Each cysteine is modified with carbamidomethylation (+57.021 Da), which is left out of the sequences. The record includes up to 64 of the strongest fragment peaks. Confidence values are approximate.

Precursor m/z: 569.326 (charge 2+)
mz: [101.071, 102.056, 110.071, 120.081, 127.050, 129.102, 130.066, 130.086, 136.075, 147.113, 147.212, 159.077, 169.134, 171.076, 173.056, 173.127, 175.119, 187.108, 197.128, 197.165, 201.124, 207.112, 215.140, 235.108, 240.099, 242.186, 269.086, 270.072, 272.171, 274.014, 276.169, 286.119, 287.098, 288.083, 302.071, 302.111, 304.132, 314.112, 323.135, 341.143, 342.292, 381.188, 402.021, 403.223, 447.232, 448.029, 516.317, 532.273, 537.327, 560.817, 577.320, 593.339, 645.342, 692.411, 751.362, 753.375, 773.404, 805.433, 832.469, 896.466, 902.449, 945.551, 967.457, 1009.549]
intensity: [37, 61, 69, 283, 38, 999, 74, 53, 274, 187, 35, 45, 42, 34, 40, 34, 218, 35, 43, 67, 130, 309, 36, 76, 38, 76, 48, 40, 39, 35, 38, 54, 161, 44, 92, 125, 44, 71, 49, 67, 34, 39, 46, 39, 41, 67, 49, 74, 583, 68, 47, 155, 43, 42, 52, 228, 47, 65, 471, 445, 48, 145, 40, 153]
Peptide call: KIGM(+15.99)VGLFTR
Reliability: 0.99
PTMs: oxidation on M4
Elemental formula: C51H88N14O13S
Matched intensity: 37%
Backbone bonds with an ion: 6 of 9
Source protein: Mitochondrial phosphate carrier protein 3, mitochondrial (MPT3, Q9FMU6)
Species: Arabidopsis thaliana
Peak assignments: 120.08 [imm(F)] | 175.12 [y1] | 242.19 [b2] | 276.17 [y2] | 304.13 [GM(+15.99)V internal] | 537.33 [parent-CH4SO(2+)] | 560.82 [parent-NH3(2+)] | 593.34 [y5] | 692.41 [y6] | 832.47 [y8-CH4SO] | 896.47 [y8] | 945.55 [y9-CH4SO] | 1009.55 [y9]

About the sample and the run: The biological material was derived from Arabidopsis thaliana. Tissues homogenized, trypsin digested; full proteome fractionated by hydrophilic strong anion exchange (24 fractions), phosphopeptides IMAC-enriched and basic RP fractionated; native SEC (Superose 6, 80 fractions); DDA on Q Exactive HF. Sample conditions: strain: Columbia-0; genotype: wild type. Protease used: trypsin. Recorded with HCD fragmentation (instrument: Q Exactive HF).